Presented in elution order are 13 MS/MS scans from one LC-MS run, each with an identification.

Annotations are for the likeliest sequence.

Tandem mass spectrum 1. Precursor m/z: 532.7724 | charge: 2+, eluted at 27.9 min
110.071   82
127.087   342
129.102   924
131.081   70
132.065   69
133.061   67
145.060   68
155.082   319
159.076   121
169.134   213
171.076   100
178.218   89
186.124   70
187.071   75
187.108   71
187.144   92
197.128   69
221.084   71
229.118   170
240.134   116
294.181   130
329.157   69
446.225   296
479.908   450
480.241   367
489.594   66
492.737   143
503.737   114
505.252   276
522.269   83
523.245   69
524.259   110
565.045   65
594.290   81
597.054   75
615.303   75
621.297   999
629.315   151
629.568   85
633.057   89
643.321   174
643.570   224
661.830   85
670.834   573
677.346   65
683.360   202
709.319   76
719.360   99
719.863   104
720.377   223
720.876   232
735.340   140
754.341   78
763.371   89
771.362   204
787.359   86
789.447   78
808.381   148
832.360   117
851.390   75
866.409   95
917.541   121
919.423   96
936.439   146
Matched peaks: 294.181 y2 | 480.241 y4 | 594.290 y5 | 709.319 y6 | 808.381 y7 | 936.439 y8 | 771.362 b7 | 919.423 y8-NH3 | 240.134 b2-NH3 | 754.341 b7-NH3 | 524.259 precursor-NH3++
Likeliest peptide: KQVDNGEKF (90%)
Share of listed intensity explained: 15%
Protein match: Nck-associated protein 1-like (NCKAP1L, P55160)
Protein's organism: Homo sapiens
Precursor neutral mass: 1063.530 Da

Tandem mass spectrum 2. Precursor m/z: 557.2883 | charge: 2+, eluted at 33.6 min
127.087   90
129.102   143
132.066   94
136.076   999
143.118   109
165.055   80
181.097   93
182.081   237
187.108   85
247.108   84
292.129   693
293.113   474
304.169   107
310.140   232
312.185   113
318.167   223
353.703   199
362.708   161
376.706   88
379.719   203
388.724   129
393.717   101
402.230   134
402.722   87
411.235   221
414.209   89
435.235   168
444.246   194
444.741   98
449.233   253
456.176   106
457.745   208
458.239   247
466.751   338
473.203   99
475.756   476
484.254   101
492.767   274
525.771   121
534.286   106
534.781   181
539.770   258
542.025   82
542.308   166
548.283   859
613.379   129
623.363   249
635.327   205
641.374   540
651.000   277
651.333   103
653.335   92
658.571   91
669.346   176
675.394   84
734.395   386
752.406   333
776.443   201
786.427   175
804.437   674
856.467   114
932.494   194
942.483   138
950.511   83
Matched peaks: 182.081 y1 | 310.140 y2 | 473.203 y3 | 856.467 y6 | 492.767 y7++ | 414.209 b3 | 542.308 b4 | 641.374 b5 | 804.437 b6 | 402.722 b6++ | 932.494 b7 | 466.751 b7++ | 292.129 y2-H2O | 293.113 y2-NH3 | 456.176 y3-NH3 | 484.254 y7-NH3++ | 623.363 b5-H2O | 312.185 b5-H2O++ | 786.427 b6-H2O | 393.717 b6-H2O++ | 457.745 b7-H2O++ | 458.239 b7-NH3++ | 613.379 a5 | 776.443 a6 | 548.283 precursor-H2O++ | 136.076 imm Y
Likeliest peptide: EQRKVYQY (99%)
Share of listed intensity explained: 56%
Protein match: Zinc finger E-box-binding homeobox 2 (ZEB2, O60315)
Protein's organism: Homo sapiens
Precursor neutral mass: 1112.562 Da

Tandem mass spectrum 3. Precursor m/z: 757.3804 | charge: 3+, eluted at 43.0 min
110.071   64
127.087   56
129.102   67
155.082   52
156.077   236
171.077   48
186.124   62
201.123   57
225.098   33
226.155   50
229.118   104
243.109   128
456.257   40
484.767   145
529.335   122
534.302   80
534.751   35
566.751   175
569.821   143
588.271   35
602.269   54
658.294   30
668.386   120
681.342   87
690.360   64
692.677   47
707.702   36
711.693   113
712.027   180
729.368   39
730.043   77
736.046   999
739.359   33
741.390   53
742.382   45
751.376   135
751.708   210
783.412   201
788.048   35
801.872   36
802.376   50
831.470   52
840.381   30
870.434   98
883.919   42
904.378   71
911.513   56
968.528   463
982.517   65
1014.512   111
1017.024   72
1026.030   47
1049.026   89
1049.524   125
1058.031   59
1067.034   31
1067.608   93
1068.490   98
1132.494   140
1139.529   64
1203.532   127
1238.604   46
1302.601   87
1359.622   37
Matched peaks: 156.077 y1 | 243.109 y2 | 668.386 y6 | 783.412 y7 | 911.513 y8 | 456.257 y8++ | 968.528 y9 | 484.767 y9++ | 534.302 y10++ | 569.821 y11++ | 681.342 y19+++ | 229.118 b2 | 741.390 b7 | 870.434 b8 | 1132.494 b10 | 566.751 b10++ | 1203.532 b11 | 602.269 b11++ | 1302.601 b12 | 1359.622 b13 | 801.872 b15++ | 1014.512 b19++ | 1058.031 b20++ | 225.098 y2-H2O | 1068.490 b10-CH4SO | 1139.529 b11-CH4SO | 1238.604 b12-CH4SO | 1049.026 b20-H2O++ | 1049.524 b20-NH3++ | 201.123 a2 | 736.046 precursor-CH4SO+++ | 751.376 precursor-H2O+++ | 751.708 precursor-NH3+++ | 186.124 GK internal | 110.071 imm H | 802.376 b15++ isotope
Likeliest peptide: VEGAREVEM(+15.99)DAVGKDGRVISH (99%)
Share of listed intensity explained: 74%
Protein match: Carbamoyl-phosphate synthase [ammonia], mitochondrial (CPS1, P31327)
Protein's organism: Homo sapiens
Precursor neutral mass: 2269.119 Da

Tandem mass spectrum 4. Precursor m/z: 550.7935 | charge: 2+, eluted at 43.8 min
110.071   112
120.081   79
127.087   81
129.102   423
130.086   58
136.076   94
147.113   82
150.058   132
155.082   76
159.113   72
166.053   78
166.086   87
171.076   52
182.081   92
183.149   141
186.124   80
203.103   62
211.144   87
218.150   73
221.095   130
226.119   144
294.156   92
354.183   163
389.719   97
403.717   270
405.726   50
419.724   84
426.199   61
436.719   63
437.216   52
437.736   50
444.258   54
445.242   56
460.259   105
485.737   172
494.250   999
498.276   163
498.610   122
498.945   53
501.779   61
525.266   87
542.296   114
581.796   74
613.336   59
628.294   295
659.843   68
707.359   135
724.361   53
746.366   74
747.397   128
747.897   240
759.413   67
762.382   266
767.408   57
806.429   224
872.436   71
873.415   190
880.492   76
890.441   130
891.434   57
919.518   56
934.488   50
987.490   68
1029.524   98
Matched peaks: 150.058 y1 | 221.095 y2 | 762.382 y7 | 890.441 y8 | 987.490 y9 | 494.250 y9++ | 211.144 b2 | 525.266 b5 | 880.492 b8 | 872.436 y8-H2O | 873.415 y8-NH3 | 436.719 y8-H2O++ | 485.737 y9-NH3++ | 183.149 a2
Likeliest peptide: LPQGEKVQAM (99%)
Share of listed intensity explained: 34%
Protein match: Glutamine synthetase (GLUL, P15104)
Protein's organism: Homo sapiens
Precursor neutral mass: 1099.572 Da

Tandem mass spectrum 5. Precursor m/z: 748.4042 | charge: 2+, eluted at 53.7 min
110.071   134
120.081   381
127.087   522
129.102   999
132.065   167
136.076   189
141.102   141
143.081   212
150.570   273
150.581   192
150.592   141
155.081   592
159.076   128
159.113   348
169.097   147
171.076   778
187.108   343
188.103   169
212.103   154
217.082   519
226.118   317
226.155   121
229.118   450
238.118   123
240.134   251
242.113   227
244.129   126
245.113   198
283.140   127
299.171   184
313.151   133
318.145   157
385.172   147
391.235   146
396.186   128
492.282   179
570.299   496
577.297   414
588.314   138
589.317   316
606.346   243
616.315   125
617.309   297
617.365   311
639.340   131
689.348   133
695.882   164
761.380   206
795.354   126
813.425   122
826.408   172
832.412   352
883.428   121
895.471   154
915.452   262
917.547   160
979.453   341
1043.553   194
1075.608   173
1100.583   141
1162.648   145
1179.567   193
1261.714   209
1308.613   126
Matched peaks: 577.297 b5 | 917.547 b8 | 1075.608 b10 | 1162.648 b11 | 1261.714 b12 | 695.882 b13++ | 217.082 y2-H2O | 240.134 b2-H2O | 136.076 imm Y
Likeliest peptide: KEYGVKVLGTSVES (90%)
Share of listed intensity explained: 14%
Protein match: Carbamoyl-phosphate synthase [ammonia], mitochondrial (CPS1, P31327)
Protein's organism: Homo sapiens
Precursor neutral mass: 1494.794 Da

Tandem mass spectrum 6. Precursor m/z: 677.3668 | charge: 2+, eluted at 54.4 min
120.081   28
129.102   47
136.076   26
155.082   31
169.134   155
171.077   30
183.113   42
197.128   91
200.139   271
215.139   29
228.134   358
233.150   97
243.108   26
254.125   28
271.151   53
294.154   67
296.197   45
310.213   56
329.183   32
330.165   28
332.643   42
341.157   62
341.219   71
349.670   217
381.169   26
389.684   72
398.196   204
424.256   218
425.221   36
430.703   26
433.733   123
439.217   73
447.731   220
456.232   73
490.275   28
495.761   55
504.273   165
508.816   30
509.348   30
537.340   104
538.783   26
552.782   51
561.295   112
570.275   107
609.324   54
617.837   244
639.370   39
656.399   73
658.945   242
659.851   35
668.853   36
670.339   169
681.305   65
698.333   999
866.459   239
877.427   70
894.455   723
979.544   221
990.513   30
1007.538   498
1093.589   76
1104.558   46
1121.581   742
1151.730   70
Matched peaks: 233.150 y2 | 656.399 y6 | 271.151 b2 | 456.232 b4 | 570.275 b5 | 698.333 b6 | 349.670 b6++ | 398.196 b7++ | 894.455 b8 | 447.731 b8++ | 1007.538 b9 | 504.273 b9++ | 1121.581 b10 | 561.295 b10++ | 617.837 b11++ | 215.139 y2-H2O | 329.183 y3-H2O | 330.165 y3-NH3 | 639.370 y6-NH3 | 254.125 b2-NH3 | 681.305 b6-NH3 | 341.157 b6-NH3++ | 389.684 b7-NH3++ | 877.427 b8-NH3 | 439.217 b8-NH3++ | 990.513 b9-NH3 | 495.761 b9-NH3++ | 1104.558 b10-NH3 | 552.782 b10-NH3++ | 609.324 b11-NH3++ | 670.339 a6 | 866.459 a8 | 979.544 a9 | 1093.589 a10 | 668.853 precursor-NH3++ | 169.134 PV-CO internal | 197.128 PV internal | 200.139 LN-CO internal | 228.134 LN internal | 243.108 QN internal | 310.213 PVL internal | 341.219 LNI internal | 424.256 PVLN internal | 537.340 PVLNI internal
Likeliest peptide: NRGQNQPVLNIT (99%)
Share of listed intensity explained: 88%
Protein match: Carbamoyl-phosphate synthase [ammonia], mitochondrial (CPS1, P31327)
Protein's organism: Homo sapiens
Precursor neutral mass: 1352.719 Da

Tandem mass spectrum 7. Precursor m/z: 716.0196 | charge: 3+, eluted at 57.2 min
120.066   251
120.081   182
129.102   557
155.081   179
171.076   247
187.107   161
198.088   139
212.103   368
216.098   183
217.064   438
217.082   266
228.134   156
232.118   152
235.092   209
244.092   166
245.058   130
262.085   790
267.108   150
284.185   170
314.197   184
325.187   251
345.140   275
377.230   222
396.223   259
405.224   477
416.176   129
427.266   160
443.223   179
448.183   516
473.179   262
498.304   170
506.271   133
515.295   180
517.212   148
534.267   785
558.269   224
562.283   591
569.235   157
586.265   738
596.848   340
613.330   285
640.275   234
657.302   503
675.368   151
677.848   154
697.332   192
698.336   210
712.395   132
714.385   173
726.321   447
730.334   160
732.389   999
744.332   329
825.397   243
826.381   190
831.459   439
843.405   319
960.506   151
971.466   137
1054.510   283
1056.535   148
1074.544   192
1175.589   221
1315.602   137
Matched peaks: 120.066 y1 | 235.092 y2 | 562.283 y5 | 675.368 y6 | 732.389 y7 | 831.459 y8 | 960.506 y9 | 1074.544 y10 | 1175.589 y11 | 262.085 b2 | 473.179 b4 | 586.265 b5 | 657.302 b6 | 744.332 b7 | 843.405 b8 | 971.466 b9 | 1315.602 b12 | 217.082 y2-H2O | 416.176 y4-H2O | 714.385 y7-H2O | 1056.535 y10-H2O | 198.088 b2-CH4SO | 245.058 b2-NH3 | 569.235 b5-NH3 | 640.275 b6-NH3 | 726.321 b7-H2O | 825.397 b8-H2O | 826.381 b8-NH3 | 1054.510 b10-H2O | 558.269 a5 | 187.107 SV internal | 212.103 NP internal | 216.098 TN internal | 228.134 NI internal | 244.092 NE internal | 325.187 PNI internal | 345.140 TNE internal | 396.223 PNIA internal | 427.266 GLKQ internal | 443.223 VQTN internal
Likeliest peptide: M(+15.99)NPNIASVQTNEVGLKQADT (99%)
Share of listed intensity explained: 64%
Protein match: Carbamoyl-phosphate synthase [ammonia], mitochondrial (CPS1, P31327)
Protein's organism: Homo sapiens
Precursor neutral mass: 2145.037 Da

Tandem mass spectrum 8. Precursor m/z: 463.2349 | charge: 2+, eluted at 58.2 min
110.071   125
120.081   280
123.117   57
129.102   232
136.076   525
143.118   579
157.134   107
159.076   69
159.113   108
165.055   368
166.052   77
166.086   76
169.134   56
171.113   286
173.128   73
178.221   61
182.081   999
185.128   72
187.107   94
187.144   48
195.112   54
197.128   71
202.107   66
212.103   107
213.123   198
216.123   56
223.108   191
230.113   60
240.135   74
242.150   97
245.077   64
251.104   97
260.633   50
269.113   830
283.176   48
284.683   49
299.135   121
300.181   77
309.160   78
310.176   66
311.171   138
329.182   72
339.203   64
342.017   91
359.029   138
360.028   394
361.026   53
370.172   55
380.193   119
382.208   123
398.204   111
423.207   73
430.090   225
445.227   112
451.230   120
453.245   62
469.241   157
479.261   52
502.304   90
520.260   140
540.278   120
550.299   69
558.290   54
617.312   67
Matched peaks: 182.081 y1 | 269.113 y2 | 171.113 b2 | 242.150 b3 | 329.182 b4 | 558.290 b7 | 251.104 y2-H2O | 311.171 b4-H2O | 382.208 b5-H2O | 453.245 b6-H2O | 540.278 b7-H2O | 143.118 a2 | 157.134 LA-CO internal | 159.076 AS internal | 159.113 SV-CO internal | 185.128 LA internal | 187.107 SV internal | 212.103 ASA-H2O internal | 230.113 ASA internal | 136.076 imm Y
Likeliest peptide: GLASAASVSY (99%)
Share of listed intensity explained: 49%
Protein match: Solute carrier family 22 member 7 (SLC22A7, Q9Y694)
Protein's organism: Homo sapiens
Precursor neutral mass: 924.455 Da

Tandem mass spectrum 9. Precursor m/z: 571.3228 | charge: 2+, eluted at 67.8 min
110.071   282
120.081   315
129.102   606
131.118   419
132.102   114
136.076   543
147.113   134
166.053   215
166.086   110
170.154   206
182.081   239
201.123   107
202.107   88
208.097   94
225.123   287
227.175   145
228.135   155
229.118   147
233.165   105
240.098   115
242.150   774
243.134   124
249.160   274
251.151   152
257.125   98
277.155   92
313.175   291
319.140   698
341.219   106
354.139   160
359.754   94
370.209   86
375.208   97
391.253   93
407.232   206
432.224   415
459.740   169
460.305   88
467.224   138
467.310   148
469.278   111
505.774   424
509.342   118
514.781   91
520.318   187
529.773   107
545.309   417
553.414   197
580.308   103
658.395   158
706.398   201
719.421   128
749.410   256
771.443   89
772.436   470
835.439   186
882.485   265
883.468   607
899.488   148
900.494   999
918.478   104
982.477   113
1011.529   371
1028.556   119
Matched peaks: 182.081 y1 | 319.140 y2 | 432.224 y3 | 545.309 y4 | 658.395 y5 | 772.436 y6 | 900.494 y7 | 1028.556 y8 | 514.781 y8++ | 242.150 b2 | 370.209 b3 | 883.468 y7-NH3 | 1011.529 y8-NH3 | 225.123 b2-NH3 | 467.224 b4-NH3 | 580.308 b5-NH3 | 227.175 LI internal | 228.135 NL internal | 251.151 LH internal | 257.125 QQ internal | 341.219 NLI internal | 469.278 QNLI internal | 110.071 imm H | 136.076 imm Y
Likeliest peptide: IQQNLILHY (99%)
Share of listed intensity explained: 51%
Protein match: Zinc finger protein 292 (ZNF292, O60281)
Protein's organism: Homo sapiens
Precursor neutral mass: 1140.631 Da

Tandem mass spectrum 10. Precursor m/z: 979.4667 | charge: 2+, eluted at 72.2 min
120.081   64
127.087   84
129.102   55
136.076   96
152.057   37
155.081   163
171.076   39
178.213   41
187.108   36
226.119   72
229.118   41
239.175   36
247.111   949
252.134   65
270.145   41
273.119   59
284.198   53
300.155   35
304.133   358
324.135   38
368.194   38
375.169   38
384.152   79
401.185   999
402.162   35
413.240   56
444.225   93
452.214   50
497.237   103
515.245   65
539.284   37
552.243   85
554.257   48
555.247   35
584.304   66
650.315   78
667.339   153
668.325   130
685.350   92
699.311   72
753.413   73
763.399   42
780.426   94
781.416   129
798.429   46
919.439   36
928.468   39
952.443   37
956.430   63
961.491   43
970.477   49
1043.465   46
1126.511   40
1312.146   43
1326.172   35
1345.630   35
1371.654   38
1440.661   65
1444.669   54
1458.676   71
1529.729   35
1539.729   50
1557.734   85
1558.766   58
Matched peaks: 247.111 y2 | 304.133 y3 | 401.185 y4 | 699.311 b6 | 956.430 b8 | 1043.465 b9 | 1371.654 b13 | 1458.676 b14 | 1557.734 b15 | 1126.511 b10-H2O | 1440.661 b14-H2O | 1539.729 b15-H2O | 970.477 precursor-H2O++ | 127.087 PG-CO internal | 155.081 PG internal | 187.108 SV internal | 252.134 PGP internal | 384.152 YGY internal | 136.076 imm Y
Likeliest peptide: LSYGYDEKSTGGISVPGPM (90%)
Share of listed intensity explained: 57%
Protein match: Collagen alpha-1(I) chain (COL1A1, P02452)
Protein's organism: Homo sapiens
Precursor neutral mass: 1956.919 Da

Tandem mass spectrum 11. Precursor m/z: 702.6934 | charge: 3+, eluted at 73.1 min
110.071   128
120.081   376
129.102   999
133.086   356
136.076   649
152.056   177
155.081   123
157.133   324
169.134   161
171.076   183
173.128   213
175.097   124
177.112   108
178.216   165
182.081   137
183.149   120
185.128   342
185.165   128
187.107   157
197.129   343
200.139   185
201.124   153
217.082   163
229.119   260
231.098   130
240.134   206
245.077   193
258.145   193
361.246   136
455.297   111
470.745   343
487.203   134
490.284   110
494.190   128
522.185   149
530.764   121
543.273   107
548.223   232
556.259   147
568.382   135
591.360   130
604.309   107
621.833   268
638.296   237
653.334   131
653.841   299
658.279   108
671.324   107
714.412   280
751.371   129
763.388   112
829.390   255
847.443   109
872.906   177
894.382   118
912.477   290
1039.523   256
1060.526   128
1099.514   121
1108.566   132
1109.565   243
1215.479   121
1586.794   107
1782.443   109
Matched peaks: 361.246 y3 | 490.284 y4 | 847.443 y7 | 185.128 b2 | 455.297 b5 | 568.382 b6 | 912.477 b9 | 157.133 a2
Likeliest peptide: AIAKAIDDNM(+15.99)SLDEIEKLT (90%)
Share of listed intensity explained: 12%
Protein match: Carbamoyl-phosphate synthase [ammonia], mitochondrial (CPS1, P31327)
Protein's organism: Homo sapiens
Precursor neutral mass: 2105.058 Da

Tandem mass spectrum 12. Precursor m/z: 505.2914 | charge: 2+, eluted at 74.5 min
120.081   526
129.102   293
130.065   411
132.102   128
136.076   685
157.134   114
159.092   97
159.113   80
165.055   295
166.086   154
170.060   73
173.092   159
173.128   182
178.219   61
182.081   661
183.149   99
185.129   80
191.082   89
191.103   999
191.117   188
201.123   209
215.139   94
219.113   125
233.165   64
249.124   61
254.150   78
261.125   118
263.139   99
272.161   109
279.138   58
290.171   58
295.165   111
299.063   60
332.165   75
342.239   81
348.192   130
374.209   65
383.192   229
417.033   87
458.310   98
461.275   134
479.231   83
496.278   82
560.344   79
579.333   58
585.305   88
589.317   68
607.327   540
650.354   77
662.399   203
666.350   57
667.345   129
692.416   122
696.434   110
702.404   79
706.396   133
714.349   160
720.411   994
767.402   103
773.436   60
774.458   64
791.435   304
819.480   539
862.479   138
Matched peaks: 191.103 y2 | 290.171 y3 | 607.327 b5 | 720.411 b6 | 819.480 b7 | 173.092 y2-H2O | 272.161 y3-H2O | 589.317 b5-H2O | 295.165 b5-H2O++ | 702.404 b6-H2O | 579.333 a5 | 692.416 a6 | 348.192 TFV internal | 461.275 TFVI internal | 479.231 MTFV internal | 120.081 imm F
Likeliest peptide: KMTFVIVTA (90%)
Share of listed intensity explained: 40%
Protein match: Vasopressin V1a receptor (AVPR1A, P37288)
Protein's organism: Homo sapiens
Precursor neutral mass: 1008.568 Da

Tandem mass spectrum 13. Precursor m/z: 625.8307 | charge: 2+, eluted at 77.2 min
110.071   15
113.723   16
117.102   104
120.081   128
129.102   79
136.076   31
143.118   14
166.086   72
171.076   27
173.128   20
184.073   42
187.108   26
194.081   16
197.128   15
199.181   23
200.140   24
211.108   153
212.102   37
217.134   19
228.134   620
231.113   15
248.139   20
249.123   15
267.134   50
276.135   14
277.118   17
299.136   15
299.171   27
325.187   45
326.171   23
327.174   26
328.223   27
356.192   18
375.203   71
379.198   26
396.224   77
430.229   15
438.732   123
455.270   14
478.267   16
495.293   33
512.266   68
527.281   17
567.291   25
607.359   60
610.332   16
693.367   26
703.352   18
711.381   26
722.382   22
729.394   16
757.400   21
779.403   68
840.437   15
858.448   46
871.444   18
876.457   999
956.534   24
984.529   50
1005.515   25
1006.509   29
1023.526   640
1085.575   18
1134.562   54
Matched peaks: 166.086 y1 | 267.134 y2 | 607.359 y5 | 722.382 y6 | 779.403 y7 | 876.457 y8 | 438.732 y8++ | 1023.526 y9 | 512.266 y9++ | 228.134 b2 | 375.203 b3 | 871.444 b8 | 984.529 b9 | 1085.575 b10 | 249.123 y2-H2O | 858.448 y8-H2O | 1005.515 y9-H2O | 1134.562 y10-NH3 | 567.291 y10-H2O++ | 211.108 b2-NH3 | 200.140 a2 | 956.534 a9 | 248.139 QF-CO internal | 276.135 QF internal | 610.332 PGDRAL internal | 120.081 imm F
Likeliest peptide: VQFPGDRALTF (99%)
Share of listed intensity explained: 77%
Protein match: Protein capicua homolog (CIC, Q96RK0)
Protein's organism: Homo sapiens
Precursor neutral mass: 1249.647 Da

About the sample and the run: Taxon: Homo sapiens. Sample details: extract: HLA-I bound peptides (immunoprecipitation). Prep note: protease digestion skipped. Instrument: Orbitrap Fusion Lumos (fragmentation by HCD).